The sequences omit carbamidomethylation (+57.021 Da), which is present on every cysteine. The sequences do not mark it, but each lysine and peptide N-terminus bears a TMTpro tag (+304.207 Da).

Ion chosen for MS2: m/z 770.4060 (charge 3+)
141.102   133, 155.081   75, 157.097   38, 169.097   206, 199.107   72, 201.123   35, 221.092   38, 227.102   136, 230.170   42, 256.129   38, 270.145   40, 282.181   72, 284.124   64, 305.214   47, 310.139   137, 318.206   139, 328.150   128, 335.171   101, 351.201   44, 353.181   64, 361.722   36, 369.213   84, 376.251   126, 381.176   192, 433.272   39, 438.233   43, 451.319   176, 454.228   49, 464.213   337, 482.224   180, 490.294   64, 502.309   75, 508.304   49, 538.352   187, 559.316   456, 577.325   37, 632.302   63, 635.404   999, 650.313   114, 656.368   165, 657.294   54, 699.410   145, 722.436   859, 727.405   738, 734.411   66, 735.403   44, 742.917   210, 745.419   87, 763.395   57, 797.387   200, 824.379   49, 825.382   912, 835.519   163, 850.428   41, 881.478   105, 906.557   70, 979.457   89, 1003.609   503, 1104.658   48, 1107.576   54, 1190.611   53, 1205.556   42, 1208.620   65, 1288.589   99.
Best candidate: AGGS(ph)PAPGPETPAISPSK
Posterior probability: 0.99
Alternatives: n/a
Precursor error: +0.0 ppm
Matched intensity: 84%
From protein: Deoxyuridine 5'-triphosphate nucleotidohydrolase, mitochondrial (DUT, P33316)
Organism: Homo sapiens
Precursor neutral mass: 2308.196 Da
Stretches of unproven order: P5-A6, P7-G8, P9-E10
Fragment ions: {"635.404": "y3", "825.382": "b6", "722.436": "y4", "727.405": "b6-H3PO4", "1003.609": "y7", "559.316": "b4-H3PO4", "742.917": "y12 2+", "169.097": "internal PA", "797.387": "a6", "381.176": "internal PGPE", "538.352": "y2", "482.224": "internal PGPET", "451.319": "y1", "656.368": "b5-H3PO4", "835.519": "y5", "318.206": "y3 2+", "310.139": "internal PET-H2O", "227.102": "internal PE", "141.102": "internal PA-CO", "328.150": "internal PET", "376.251": "b1", "881.478": "b8-H3PO4", "1288.589": "b11-H2O", "979.457": "b8", "369.213": "internal PAIS", "502.309": "y7 2+", "155.081": "internal PG", "199.107": "internal TP", "282.181": "internal PAI", "906.557": "y6", "1208.620": "b11-H3PO4", "490.294": "b3", "284.124": "internal GPE", "1107.576": "b10-H3PO4", "657.294": "b4", "1104.658": "y8", "305.214": "intact tag", "1205.556": "b10", "270.145": "internal TPA", "433.272": "b2", "361.722": "y4 2+", "201.123": "internal IS"}

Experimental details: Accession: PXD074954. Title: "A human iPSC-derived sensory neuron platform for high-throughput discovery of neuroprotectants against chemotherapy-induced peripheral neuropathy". Species: Homo sapiens. Sample details: run type: fraction series; extract: Fe-NTA phosphopeptide enrichment; fraction: 18. The protease used was trypsin. Fragmentation by HCD; spectra measured on Orbitrap Ascend.